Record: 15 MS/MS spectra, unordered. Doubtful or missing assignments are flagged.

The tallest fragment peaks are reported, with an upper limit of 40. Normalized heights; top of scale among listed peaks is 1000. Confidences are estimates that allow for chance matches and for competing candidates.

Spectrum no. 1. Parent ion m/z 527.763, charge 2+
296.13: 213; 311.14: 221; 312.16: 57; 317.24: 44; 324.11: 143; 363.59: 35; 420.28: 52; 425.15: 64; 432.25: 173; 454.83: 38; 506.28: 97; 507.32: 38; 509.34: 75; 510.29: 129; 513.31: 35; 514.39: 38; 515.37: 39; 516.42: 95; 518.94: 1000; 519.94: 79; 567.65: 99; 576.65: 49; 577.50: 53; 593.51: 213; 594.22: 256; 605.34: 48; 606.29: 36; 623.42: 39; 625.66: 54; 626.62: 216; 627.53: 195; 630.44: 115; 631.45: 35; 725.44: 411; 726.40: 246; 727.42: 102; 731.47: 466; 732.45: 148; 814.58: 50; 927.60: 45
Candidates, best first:
1. C(cam)YTVVN(deam)GLK: confident, 98%
Monoisotopic mass: 1053.5165 Da
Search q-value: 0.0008
Observed mass: 1053.511 Da
Annotation:
296.13: 213 a2; 311.14: 221 none; 312.16: 57 none; 317.24: 44 y3; 324.11: 143 b2; 363.59: 35 none; 420.28: 52 none; 425.15: 64 b3; 432.25: 173 y4; 454.83: 38 none; 506.28: 97 b4-H2O; 507.32: 38 b4-H2O M+1; 509.34: 75 none; 510.29: 129 none; 513.31: 35 y5-H2O; 514.39: 38 y5-NH3; 515.37: 39 none; 516.42: 95 none; 518.94: 1000 precursor-H2O^2; 519.94: 79 none; 567.65: 99 none; 576.65: 49 none; 577.50: 53 none; 593.51: 213 none; 594.22: 256 none; 605.34: 48 b5-H2O; 606.29: 36 none; 623.42: 39 b5; 625.66: 54 none; 626.62: 216 none; 627.53: 195 none; 630.44: 115 y6; 631.45: 35 y6 M+1; 725.44: 411 none; 726.40: 246 none; 727.42: 102 none; 731.47: 466 y7; 732.45: 148 y7 M+1; 814.58: 50 none; 927.60: 45 none

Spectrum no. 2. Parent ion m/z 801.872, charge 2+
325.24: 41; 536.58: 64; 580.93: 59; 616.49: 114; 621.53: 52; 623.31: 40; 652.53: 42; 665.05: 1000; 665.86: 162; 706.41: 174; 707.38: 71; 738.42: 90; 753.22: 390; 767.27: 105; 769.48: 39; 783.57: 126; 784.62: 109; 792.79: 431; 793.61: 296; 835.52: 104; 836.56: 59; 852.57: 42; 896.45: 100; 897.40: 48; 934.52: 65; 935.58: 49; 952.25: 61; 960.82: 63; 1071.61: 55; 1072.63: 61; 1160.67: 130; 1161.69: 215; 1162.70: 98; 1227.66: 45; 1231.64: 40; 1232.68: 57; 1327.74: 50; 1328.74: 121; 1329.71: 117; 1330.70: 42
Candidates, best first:
1. C(cam)LPC(cam)HVEPAYVEK via the M+1 peak: confident, 99%
Monoisotopic mass: 1600.7378 Da
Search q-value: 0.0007
Protein: Hexosyltransferase (CHLRE_02g119400v5, A0A2K3E3I5)
Observed mass: 1601.729 Da (M+1 peak)
Annotation:
325.24: 41 none; 536.58: 64 y9^2; 580.93: 59 none; 616.49: 114 y10^2; 621.53: 52 none; 623.31: 40 none; 652.53: 42 none; 665.05: 1000 y11^2; 665.86: 162 none; 706.41: 174 y6; 707.38: 71 y6 M+1; 738.42: 90 none; 753.22: 390 none; 767.27: 105 b6; 769.48: 39 none; 783.57: 126 none; 784.62: 109 none; 792.79: 431 precursor-H2O^2; 793.61: 296 none; 835.52: 104 y7; 836.56: 59 y7 M+1; 852.57: 42 none; 896.45: 100 b7; 897.40: 48 b7 M+1; 934.52: 65 y8; 935.58: 49 y8 M+1; 952.25: 61 none; 960.82: 63 none; 1071.61: 55 y9; 1072.63: 61 none; 1160.67: 130 none; 1161.69: 215 none; 1162.70: 98 none; 1227.66: 45 b10; 1231.64: 40 y10; 1232.68: 57 none; 1327.74: 50 none; 1328.74: 121 y11; 1329.71: 117 y11 M+1; 1330.70: 42 none

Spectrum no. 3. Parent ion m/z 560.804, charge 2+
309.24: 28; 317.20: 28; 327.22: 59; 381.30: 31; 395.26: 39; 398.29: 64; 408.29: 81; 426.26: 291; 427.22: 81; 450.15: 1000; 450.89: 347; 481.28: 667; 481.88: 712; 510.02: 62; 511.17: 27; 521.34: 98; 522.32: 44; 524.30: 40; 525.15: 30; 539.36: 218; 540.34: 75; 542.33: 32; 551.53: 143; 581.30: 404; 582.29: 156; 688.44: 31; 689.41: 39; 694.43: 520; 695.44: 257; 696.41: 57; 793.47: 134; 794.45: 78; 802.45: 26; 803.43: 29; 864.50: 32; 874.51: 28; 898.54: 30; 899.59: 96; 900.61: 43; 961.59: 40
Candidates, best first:
1. TGPAVLGEFTK via the M+1 peak: confident, 99%
Monoisotopic mass: 1118.5972 Da
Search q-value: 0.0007
Protein: Glyoxal or galactose oxidase (CHLRE_16g657250v5, A0A2K3CTA9)
Observed mass: 1119.593 Da (M+1 peak)
Annotation:
309.24: 28 b4-H2O; 317.20: 28 none; 327.22: 59 b4; 381.30: 31 none; 395.26: 39 y3; 398.29: 64 a5; 408.29: 81 b5-H2O; 426.26: 291 b5; 427.22: 81 b5 M+1; 450.15: 1000 none; 450.89: 347 none; 481.28: 667 y9^2; 481.88: 712 none; 510.02: 62 none; 511.17: 27 none; 521.34: 98 b6-H2O; 522.32: 44 none; 524.30: 40 y4; 525.15: 30 none; 539.36: 218 b6; 540.34: 75 b6 M+1; 542.33: 32 none; 551.53: 143 precursor-H2O^2; 581.30: 404 y5; 582.29: 156 y5 M+1; 688.44: 31 none; 689.41: 39 none; 694.43: 520 y6; 695.44: 257 y6 M+1; 696.41: 57 none; 793.47: 134 y7; 794.45: 78 y7 M+1; 802.45: 26 none; 803.43: 29 none; 864.50: 32 y8; 874.51: 28 none; 898.54: 30 none; 899.59: 96 none; 900.61: 43 none; 961.59: 40 y9

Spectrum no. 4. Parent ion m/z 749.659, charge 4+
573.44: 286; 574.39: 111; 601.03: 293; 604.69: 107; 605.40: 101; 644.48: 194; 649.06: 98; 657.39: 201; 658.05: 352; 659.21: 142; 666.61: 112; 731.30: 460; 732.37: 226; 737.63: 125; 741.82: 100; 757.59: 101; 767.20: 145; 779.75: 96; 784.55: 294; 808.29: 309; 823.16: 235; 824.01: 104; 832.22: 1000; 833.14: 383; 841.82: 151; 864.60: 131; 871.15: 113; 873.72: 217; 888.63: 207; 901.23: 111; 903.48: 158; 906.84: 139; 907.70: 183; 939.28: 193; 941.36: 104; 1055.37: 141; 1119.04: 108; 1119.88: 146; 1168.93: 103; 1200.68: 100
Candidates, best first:
1. AWGATTAPYVVTLYFRDPVQLATIAIR via the M+2 peak: fairly confident, 90%
Monoisotopic mass: 2992.6175 Da
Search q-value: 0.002
Protein: Uncharacterized protein (CHLRE_09g396800v5, A0A2K3DD56)
Observed mass: 2994.607 Da (M+2 peak)
Annotation:
573.44: 286 y5; 574.39: 111 y5 M+1; 601.03: 293 none; 604.69: 107 none; 605.40: 101 none; 644.48: 194 y6; 649.06: 98 none; 657.39: 201 none; 658.05: 352 none; 659.21: 142 none; 666.61: 112 b13^2; 731.30: 460 none; 732.37: 226 none; 737.63: 125 none; 741.82: 100 none; 757.59: 101 y7; 767.20: 145 none; 779.75: 96 none; 784.55: 294 none; 808.29: 309 none; 823.16: 235 none; 824.01: 104 none; 832.22: 1000 y14^2; 833.14: 383 none; 841.82: 151 none; 864.60: 131 none; 871.15: 113 none; 873.72: 217 none; 888.63: 207 y15^2; 901.23: 111 none; 903.48: 158 none; 906.84: 139 none; 907.70: 183 none; 939.28: 193 y16^2; 941.36: 104 none; 1055.37: 141 b19^2; 1119.04: 108 b20^2; 1119.88: 146 y19^2; 1168.93: 103 none; 1200.68: 100 b12-H2O

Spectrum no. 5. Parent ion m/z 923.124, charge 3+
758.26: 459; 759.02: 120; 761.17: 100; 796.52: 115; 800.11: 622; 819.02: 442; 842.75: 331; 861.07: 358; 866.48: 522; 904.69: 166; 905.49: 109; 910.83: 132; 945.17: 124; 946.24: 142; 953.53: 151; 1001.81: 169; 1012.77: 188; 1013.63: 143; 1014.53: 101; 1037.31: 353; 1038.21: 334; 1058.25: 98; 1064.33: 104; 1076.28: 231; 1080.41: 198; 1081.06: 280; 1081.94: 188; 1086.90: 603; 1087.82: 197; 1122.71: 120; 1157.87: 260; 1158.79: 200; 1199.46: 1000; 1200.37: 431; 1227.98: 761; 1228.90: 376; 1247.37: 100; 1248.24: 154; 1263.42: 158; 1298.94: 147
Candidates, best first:
1. GIAAGPGAGLLWQQIAGGEEEAEEKER via the M+1 peak: leaning, 70%
2. GIAAGPGAGLLWQQ(deam)IAGGEEEAEEKER: doubtful, 5%
3. GIAAGPGAGLLWQ(deam)QIAGGEEEAEEKER: doubtful, 5%
4. something unlisted: doubtful, 20%
Observed mass: 2766.350 Da (M+1 peak)
Annotation under the best match:
758.26: 459 none; 759.02: 120 none; 761.17: 100 none; 796.52: 115 none; 800.11: 622 y22^3; 819.02: 442 y23^3; 842.75: 331 y24^3; 861.07: 358 none; 866.48: 522 y25^3; 904.69: 166 none; 905.49: 109 none; 910.83: 132 none; 945.17: 124 y16^2; 946.24: 142 none; 953.53: 151 none; 1001.81: 169 y17^2; 1012.77: 188 none; 1013.63: 143 none; 1014.53: 101 none; 1037.31: 353 none; 1038.21: 334 none; 1058.25: 98 y18^2; 1064.33: 104 none; 1076.28: 231 none; 1080.41: 198 none; 1081.06: 280 none; 1081.94: 188 none; 1086.90: 603 y19^2; 1087.82: 197 none; 1122.71: 120 none; 1157.87: 260 none; 1158.79: 200 none; 1199.46: 1000 y22^2; 1200.37: 431 none; 1227.98: 761 y23^2; 1228.90: 376 none; 1247.37: 100 none; 1248.24: 154 none; 1263.42: 158 y24^2; 1298.94: 147 y25^2

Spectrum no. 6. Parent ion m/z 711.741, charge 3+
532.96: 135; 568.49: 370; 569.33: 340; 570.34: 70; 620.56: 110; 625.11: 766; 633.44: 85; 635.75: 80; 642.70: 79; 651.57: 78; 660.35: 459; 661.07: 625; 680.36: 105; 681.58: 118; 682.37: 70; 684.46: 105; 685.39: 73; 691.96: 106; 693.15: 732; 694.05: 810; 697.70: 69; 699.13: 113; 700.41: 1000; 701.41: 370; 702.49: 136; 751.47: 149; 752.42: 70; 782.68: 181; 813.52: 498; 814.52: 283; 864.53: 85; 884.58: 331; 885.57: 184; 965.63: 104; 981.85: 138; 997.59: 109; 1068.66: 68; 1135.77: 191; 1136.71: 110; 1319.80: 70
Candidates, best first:
1. AVIDGLPADIVALALPLDLDK via the M+1 peak: fairly confident, 90%
Monoisotopic mass: 2131.2140 Da
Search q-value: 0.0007
Protein: Chloroplast sulfate-binding protein (Sbp, Q6QJE0)
Observed mass: 2132.201 Da (M+1 peak)
Annotation:
532.96: 135 b11^2; 568.49: 370 b12^2; 569.33: 340 none; 570.34: 70 none; 620.56: 110 none; 625.11: 766 b13^2; 633.44: 85 none; 635.75: 80 none; 642.70: 79 none; 651.57: 78 b14-H2O^2; 660.35: 459 b14^2; 661.07: 625 none; 680.36: 105 none; 681.58: 118 none; 682.37: 70 none; 684.46: 105 none; 685.39: 73 none; 691.96: 106 none; 693.15: 732 none; 694.05: 810 none; 697.70: 69 none; 699.13: 113 none; 700.41: 1000 y6; 701.41: 370 y6 M+1; 702.49: 136 none; 751.47: 149 none; 752.42: 70 none; 782.68: 181 y15^2; 813.52: 498 y7; 814.52: 283 y7 M+1; 864.53: 85 none; 884.58: 331 y8; 885.57: 184 y8 M+1; 965.63: 104 b10; 981.85: 138 y19^2; 997.59: 109 y9; 1068.66: 68 y10; 1135.77: 191 b12; 1136.71: 110 b12 M+1; 1319.80: 70 b14

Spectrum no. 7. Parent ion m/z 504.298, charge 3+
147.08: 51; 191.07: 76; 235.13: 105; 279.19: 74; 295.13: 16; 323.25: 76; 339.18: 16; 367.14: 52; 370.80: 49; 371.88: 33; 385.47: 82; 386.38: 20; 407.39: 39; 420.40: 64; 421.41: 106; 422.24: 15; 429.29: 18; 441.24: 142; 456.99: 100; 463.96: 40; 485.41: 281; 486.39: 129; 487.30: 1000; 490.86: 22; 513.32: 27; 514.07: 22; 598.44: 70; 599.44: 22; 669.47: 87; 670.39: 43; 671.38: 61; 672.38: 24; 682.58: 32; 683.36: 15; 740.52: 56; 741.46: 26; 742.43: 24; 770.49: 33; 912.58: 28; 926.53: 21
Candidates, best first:
1. GKWEAVVAALPQLK via the M+1 peak: confident, 99%
Monoisotopic mass: 1508.8715 Da
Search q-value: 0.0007
Observed mass: 1509.872 Da (M+1 peak)
Annotation:
147.08: 51 y1; 191.07: 76 none; 235.13: 105 none; 279.19: 74 none; 295.13: 16 none; 323.25: 76 none; 339.18: 16 none; 367.14: 52 none; 370.80: 49 y7^2; 371.88: 33 none; 385.47: 82 b7^2; 386.38: 20 none; 407.39: 39 none; 420.40: 64 y8^2; 421.41: 106 b8^2; 422.24: 15 none; 429.29: 18 none; 441.24: 142 none; 456.99: 100 b9^2; 463.96: 40 none; 485.41: 281 y4; 486.39: 129 none; 487.30: 1000 none; 490.86: 22 none; 513.32: 27 b10^2; 514.07: 22 none; 598.44: 70 y5; 599.44: 22 y5 M+1; 669.47: 87 y6; 670.39: 43 y6 M+1; 671.38: 61 b6; 672.38: 24 b6 M+1; 682.58: 32 b13^2; 683.36: 15 none; 740.52: 56 y7; 741.46: 26 y7 M+1; 742.43: 24 none; 770.49: 33 b7; 912.58: 28 b9; 926.53: 21 none

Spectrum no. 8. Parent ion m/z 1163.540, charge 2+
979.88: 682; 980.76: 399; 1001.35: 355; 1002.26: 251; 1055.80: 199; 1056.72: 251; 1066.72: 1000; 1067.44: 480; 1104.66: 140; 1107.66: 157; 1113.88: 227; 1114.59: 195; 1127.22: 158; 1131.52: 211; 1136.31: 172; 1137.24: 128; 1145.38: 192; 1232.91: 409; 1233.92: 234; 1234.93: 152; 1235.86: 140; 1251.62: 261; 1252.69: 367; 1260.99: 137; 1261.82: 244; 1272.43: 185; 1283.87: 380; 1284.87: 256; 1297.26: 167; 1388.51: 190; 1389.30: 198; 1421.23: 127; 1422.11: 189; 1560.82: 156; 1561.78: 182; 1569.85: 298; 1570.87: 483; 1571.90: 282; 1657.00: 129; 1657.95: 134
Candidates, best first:
1. GAYAFGGMPTAVQ(deam)GADEAAALAER via the M+1 peak: doubtful, 30%
2. SSGGRGPSSAAAGSGATGSGAEGGFKR via the M+2 peak: doubtful, 10%
3. something unlisted: tentative, 60%
Observed mass: 2325.065 Da (M+1 peak)
Annotation under the best match:
979.88: 682 none; 980.76: 399 none; 1001.35: 355 none; 1002.26: 251 none; 1055.80: 199 none; 1056.72: 251 none; 1066.72: 1000 none; 1067.44: 480 none; 1104.66: 140 none; 1107.66: 157 none; 1113.88: 227 none; 1114.59: 195 none; 1127.22: 158 none; 1131.52: 211 none; 1136.31: 172 none; 1137.24: 128 none; 1145.38: 192 none; 1232.91: 409 none; 1233.92: 234 none; 1234.93: 152 none; 1235.86: 140 none; 1251.62: 261 none; 1252.69: 367 b13; 1260.99: 137 none; 1261.82: 244 none; 1272.43: 185 none; 1283.87: 380 none; 1284.87: 256 none; 1297.26: 167 none; 1388.51: 190 none; 1389.30: 198 none; 1421.23: 127 none; 1422.11: 189 none; 1560.82: 156 none; 1561.78: 182 none; 1569.85: 298 none; 1570.87: 483 y16; 1571.90: 282 y16 M+1; 1657.00: 129 none; 1657.95: 134 none

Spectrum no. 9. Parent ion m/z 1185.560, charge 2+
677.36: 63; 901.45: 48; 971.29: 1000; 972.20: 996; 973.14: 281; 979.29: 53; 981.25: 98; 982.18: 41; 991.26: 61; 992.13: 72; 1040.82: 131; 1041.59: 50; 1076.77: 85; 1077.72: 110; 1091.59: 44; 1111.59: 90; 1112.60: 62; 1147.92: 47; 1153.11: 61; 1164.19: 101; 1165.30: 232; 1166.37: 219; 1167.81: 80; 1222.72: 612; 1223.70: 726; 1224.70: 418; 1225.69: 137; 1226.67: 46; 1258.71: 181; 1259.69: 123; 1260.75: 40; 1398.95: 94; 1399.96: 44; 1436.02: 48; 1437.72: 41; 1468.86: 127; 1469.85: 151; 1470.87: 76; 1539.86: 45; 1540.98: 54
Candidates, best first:
1. AM(ox)APAGGEEAPLPAGWAVATDASGR via the M+1 peak: tentative, 60%
2. something unlisted: tentative, 40%
Observed mass: 2369.105 Da (M+1 peak)
Annotation:
677.36: 63 y7; 901.45: 48 b10; 971.29: 1000 none; 972.20: 996 none; 973.14: 281 none; 979.29: 53 none; 981.25: 98 none; 982.18: 41 none; 991.26: 61 none; 992.13: 72 y21^2; 1040.82: 131 y22^2; 1041.59: 50 none; 1076.77: 85 none; 1077.72: 110 none; 1091.59: 44 none; 1111.59: 90 b12; 1112.60: 62 b12 M+1; 1147.92: 47 none; 1153.11: 61 none; 1164.19: 101 none; 1165.30: 232 none; 1166.37: 219 none; 1167.81: 80 none; 1222.72: 612 none; 1223.70: 726 none; 1224.70: 418 none; 1225.69: 137 none; 1226.67: 46 none; 1258.71: 181 y13; 1259.69: 123 y13 M+1; 1260.75: 40 none; 1398.95: 94 none; 1399.96: 44 none; 1436.02: 48 none; 1437.72: 41 none; 1468.86: 127 y15; 1469.85: 151 none; 1470.87: 76 none; 1539.86: 45 y16; 1540.98: 54 y16 M+1

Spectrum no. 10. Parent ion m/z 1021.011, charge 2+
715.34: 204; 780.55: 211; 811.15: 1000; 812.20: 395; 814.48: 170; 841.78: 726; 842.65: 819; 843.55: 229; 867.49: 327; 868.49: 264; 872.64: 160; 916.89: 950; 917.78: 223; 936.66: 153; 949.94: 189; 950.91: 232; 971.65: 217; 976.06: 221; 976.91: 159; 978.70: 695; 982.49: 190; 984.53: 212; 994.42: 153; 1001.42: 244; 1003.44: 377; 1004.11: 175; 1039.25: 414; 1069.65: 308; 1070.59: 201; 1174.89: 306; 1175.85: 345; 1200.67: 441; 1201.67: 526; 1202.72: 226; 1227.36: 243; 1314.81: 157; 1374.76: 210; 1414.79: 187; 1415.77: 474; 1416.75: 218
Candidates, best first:
1. LPNGMITIMSDSPSPVGPAR via the M+1 peak: fairly confident, 85%
2. something unlisted: doubtful, 15%
Monoisotopic mass: 2039.0180 Da
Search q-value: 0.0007
Protein: Glyoxal or galactose oxidase (CHLRE_16g657250v5, A0A2K3CTA9)
Observed mass: 2040.007 Da (M+1 peak)
Annotation:
715.34: 204 none; 780.55: 211 y8; 811.15: 1000 none; 812.20: 395 none; 814.48: 170 none; 841.78: 726 none; 842.65: 819 none; 843.55: 229 none; 867.49: 327 y9; 868.49: 264 none; 872.64: 160 none; 916.89: 950 none; 917.78: 223 none; 936.66: 153 none; 949.94: 189 none; 950.91: 232 none; 971.65: 217 b9; 976.06: 221 none; 976.91: 159 none; 978.70: 695 none; 982.49: 190 y10; 984.53: 212 none; 994.42: 153 none; 1001.42: 244 none; 1003.44: 377 none; 1004.11: 175 none; 1039.25: 414 none; 1069.65: 308 y11; 1070.59: 201 y11 M+1; 1174.89: 306 none; 1175.85: 345 none; 1200.67: 441 y12; 1201.67: 526 none; 1202.72: 226 none; 1227.36: 243 none; 1314.81: 157 none; 1374.76: 210 none; 1414.79: 187 y14; 1415.77: 474 none; 1416.75: 218 none

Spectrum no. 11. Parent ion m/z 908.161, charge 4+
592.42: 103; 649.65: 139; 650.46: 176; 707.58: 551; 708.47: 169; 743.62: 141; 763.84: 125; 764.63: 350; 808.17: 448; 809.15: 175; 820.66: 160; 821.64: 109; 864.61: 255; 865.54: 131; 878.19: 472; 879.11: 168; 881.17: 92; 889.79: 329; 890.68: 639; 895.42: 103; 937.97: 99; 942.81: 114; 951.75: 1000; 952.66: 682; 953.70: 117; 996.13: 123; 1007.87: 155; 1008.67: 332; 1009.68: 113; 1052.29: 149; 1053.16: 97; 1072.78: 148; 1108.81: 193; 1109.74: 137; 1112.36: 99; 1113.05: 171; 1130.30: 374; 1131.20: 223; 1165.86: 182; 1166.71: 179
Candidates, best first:
1. MYIQDKVEEYADEIFDLLDN(deam)GAHMYFC(cam)GLK via the M+1 peak: leaning, 80%
2. something unlisted: doubtful, 20%
Observed mass: 3628.615 Da (M+1 peak)
Annotation:
592.42: 103 y10^2; 649.65: 139 none; 650.46: 176 b10^2; 707.58: 551 y12^2; 708.47: 169 none; 743.62: 141 b12^2; 763.84: 125 y13^2; 764.63: 350 none; 808.17: 448 b13^2; 809.15: 175 none; 820.66: 160 y14^2; 821.64: 109 none; 864.61: 255 b14^2; 865.54: 131 none; 878.19: 472 y15^2; 879.11: 168 none; 881.17: 92 none; 889.79: 329 none; 890.68: 639 none; 895.42: 103 none; 937.97: 99 b15^2; 942.81: 114 none; 951.75: 1000 y16^2; 952.66: 682 none; 953.70: 117 none; 996.13: 123 none; 1007.87: 155 y17^2; 1008.67: 332 none; 1009.68: 113 none; 1052.29: 149 b17^2; 1053.16: 97 none; 1072.78: 148 y18^2; 1108.81: 193 b18^2; 1109.74: 137 none; 1112.36: 99 y28^3; 1113.05: 171 none; 1130.30: 374 y19^2; 1131.20: 223 none; 1165.86: 182 y20^2 or b19^2; 1166.71: 179 none

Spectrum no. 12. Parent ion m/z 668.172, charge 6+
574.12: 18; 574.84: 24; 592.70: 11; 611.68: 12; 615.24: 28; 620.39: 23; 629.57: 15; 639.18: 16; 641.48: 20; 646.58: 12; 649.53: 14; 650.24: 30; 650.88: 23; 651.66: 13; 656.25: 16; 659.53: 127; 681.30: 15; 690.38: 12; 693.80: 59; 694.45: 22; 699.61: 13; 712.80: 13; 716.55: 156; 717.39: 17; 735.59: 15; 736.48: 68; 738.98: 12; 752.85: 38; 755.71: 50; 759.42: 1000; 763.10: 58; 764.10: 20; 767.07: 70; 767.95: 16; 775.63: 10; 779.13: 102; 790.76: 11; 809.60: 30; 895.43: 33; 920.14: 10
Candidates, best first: no reliable match
Observed mass: 4002.988 Da

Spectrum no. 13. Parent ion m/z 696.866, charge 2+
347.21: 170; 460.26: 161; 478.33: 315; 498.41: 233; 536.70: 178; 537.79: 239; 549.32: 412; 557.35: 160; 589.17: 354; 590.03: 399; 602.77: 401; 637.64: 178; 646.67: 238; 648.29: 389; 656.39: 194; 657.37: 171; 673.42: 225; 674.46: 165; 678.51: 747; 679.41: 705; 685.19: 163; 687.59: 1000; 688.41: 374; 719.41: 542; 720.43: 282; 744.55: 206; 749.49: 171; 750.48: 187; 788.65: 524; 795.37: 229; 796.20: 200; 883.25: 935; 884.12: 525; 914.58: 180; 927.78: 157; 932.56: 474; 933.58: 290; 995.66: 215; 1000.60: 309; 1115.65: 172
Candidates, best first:
1. STTAVNVAVAMATR via the M+1 peak: confident, 99%
Monoisotopic mass: 1390.7238 Da
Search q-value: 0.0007
Protein: Uncharacterized protein (CHLRE_10g427050v5, A0A2K3D9L0)
Observed mass: 1391.717 Da (M+1 peak)
Annotation:
347.21: 170 y3; 460.26: 161 b5; 478.33: 315 y4; 498.41: 233 none; 536.70: 178 none; 537.79: 239 none; 549.32: 412 y5; 557.35: 160 b6-NH3; 589.17: 354 none; 590.03: 399 none; 602.77: 401 none; 637.64: 178 none; 646.67: 238 none; 648.29: 389 y6; 656.39: 194 b7-NH3; 657.37: 171 none; 673.42: 225 b7; 674.46: 165 none; 678.51: 747 none; 679.41: 705 none; 685.19: 163 none; 687.59: 1000 precursor-H2O^2; 688.41: 374 none; 719.41: 542 y7; 720.43: 282 y7 M+1; 744.55: 206 b8; 749.49: 171 none; 750.48: 187 none; 788.65: 524 none; 795.37: 229 none; 796.20: 200 none; 883.25: 935 none; 884.12: 525 none; 914.58: 180 b10; 927.78: 157 none; 932.56: 474 y9; 933.58: 290 y9 M+1; 995.66: 215 none; 1000.60: 309 none; 1115.65: 172 none

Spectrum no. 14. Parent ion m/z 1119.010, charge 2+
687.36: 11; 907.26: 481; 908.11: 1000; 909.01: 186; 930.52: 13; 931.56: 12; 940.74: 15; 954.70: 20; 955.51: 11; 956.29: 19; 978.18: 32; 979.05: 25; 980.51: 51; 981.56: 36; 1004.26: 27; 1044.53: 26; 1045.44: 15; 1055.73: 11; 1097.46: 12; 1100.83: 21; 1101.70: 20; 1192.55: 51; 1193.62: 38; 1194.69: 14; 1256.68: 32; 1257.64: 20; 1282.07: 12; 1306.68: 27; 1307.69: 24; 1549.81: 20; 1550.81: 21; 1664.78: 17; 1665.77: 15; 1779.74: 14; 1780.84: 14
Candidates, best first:
1. TKVKDDNENPDWNETFGAR via the M+1 peak: fairly confident, 90%
Monoisotopic mass: 2235.0192 Da
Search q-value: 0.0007
Protein: Uncharacterized protein (CHLRE_16g685573v5, A8JBB0)
Observed mass: 2236.005 Da (M+1 peak)
Annotation:
687.36: 11 none; 907.26: 481 none; 908.11: 1000 none; 909.01: 186 none; 930.52: 13 b8; 931.56: 12 none; 940.74: 15 none; 954.70: 20 y16^2; 955.51: 11 none; 956.29: 19 none; 978.18: 32 none; 979.05: 25 none; 980.51: 51 y8; 981.56: 36 y8 M+1; 1004.26: 27 y17^2; 1044.53: 26 b9; 1045.44: 15 b9 M+1; 1055.73: 11 none; 1097.46: 12 none; 1100.83: 21 none; 1101.70: 20 none; 1192.55: 51 y10; 1193.62: 38 y10 M+1; 1194.69: 14 none; 1256.68: 32 b11; 1257.64: 20 b11 M+1; 1282.07: 12 none; 1306.68: 27 y11; 1307.69: 24 y11 M+1; 1549.81: 20 none; 1550.81: 21 none; 1664.78: 17 none; 1665.77: 15 none; 1779.74: 14 none; 1780.84: 14 none

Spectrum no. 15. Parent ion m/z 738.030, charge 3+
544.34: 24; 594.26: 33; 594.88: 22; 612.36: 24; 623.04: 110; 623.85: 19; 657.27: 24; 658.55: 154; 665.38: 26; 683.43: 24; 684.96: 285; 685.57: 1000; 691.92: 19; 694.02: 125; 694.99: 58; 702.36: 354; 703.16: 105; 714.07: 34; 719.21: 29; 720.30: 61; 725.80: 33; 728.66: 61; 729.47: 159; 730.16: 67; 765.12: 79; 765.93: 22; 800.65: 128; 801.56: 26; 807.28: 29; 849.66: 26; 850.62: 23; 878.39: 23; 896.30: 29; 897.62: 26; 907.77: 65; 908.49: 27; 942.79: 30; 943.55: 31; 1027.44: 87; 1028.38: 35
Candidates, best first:
1. SAPAADVAAAAAPQAEPHGQPQR via the M+1 peak: fairly confident, 90%
Monoisotopic mass: 2210.0828 Da
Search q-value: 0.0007
Protein: SAP domain-containing protein (CHLRE_09g394700v5, A0A2K3DD86)
Observed mass: 2211.068 Da (M+1 peak)
Annotation:
544.34: 24 none; 594.26: 33 b7-H2O; 594.88: 22 none; 612.36: 24 b7; 623.04: 110 y11^2; 623.85: 19 none; 657.27: 24 none; 658.55: 154 y12^2; 665.38: 26 b8-H2O; 683.43: 24 b8; 684.96: 285 y13-H2O^2 or y21^3; 685.57: 1000 none; 691.92: 19 none; 694.02: 125 y13^2; 694.99: 58 none; 702.36: 354 none; 703.16: 105 none; 714.07: 34 none; 719.21: 29 none; 720.30: 61 none; 725.80: 33 none; 728.66: 61 none; 729.47: 159 y14^2; 730.16: 67 none; 765.12: 79 y15^2; 765.93: 22 none; 800.65: 128 y16^2; 801.56: 26 none; 807.28: 29 none; 849.66: 26 none; 850.62: 23 none; 878.39: 23 none; 896.30: 29 b11; 897.62: 26 none; 907.77: 65 none; 908.49: 27 none; 942.79: 30 none; 943.55: 31 none; 1027.44: 87 y21^2; 1028.38: 35 none

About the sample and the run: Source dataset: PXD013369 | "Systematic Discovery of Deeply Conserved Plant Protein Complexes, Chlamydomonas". Taxon: Chlamydomonas reinhardtii. Experimental condition: run type: fraction series; strain: UTEX 2337 (cell wall-less); material: whole cells; extract: nuclear extract (CelLytic PN kit); method: size exclusion fractionation (BioSep-SEC-s4000), Orbitrap Fusion; fraction: 34. Protease used: trypsin. MS2 resolution: low (0.5 m/z tolerance).